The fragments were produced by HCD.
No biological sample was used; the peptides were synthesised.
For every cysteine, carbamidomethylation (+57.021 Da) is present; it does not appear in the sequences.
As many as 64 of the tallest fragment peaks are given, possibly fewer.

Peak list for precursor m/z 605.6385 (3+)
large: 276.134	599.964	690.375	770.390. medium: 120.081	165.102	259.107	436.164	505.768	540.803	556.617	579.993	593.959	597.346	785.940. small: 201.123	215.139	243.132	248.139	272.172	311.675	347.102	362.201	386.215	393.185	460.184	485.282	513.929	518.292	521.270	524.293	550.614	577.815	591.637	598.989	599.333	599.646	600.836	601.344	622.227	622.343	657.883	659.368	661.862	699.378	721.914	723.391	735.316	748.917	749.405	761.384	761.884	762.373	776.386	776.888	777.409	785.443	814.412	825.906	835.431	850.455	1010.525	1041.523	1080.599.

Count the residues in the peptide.
Its length is 15 residues.

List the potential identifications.
1) FQCGELPFLTHVNPR | 99%

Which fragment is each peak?
y2+: 272.172
y3+: 386.215
y4+: 485.282
y5+: 622.343
y5++: 311.675
y6+: 723.391
y6++: 362.201
y9+: 1080.599
y9++: 540.803
y10++: 597.346
y11++: 661.862
y12++: 690.375
y13++: 770.390
y13+++: 513.929
y14+++: 556.617
b2+: 276.134
b3+: 436.164
b5+: 622.227
b6+: 735.316
y13-H2O++: 761.384
y13-NH3++: 761.884
y14-NH3++: 825.906
b2-NH3+: 259.107
a2+: 248.139
parent-H2O+++: 599.646
parent-NH3+++: 599.964
internal LT: 215.139
internal EL: 243.132
internal CGE: 347.102
internal CGEL: 460.184
imm F: 120.081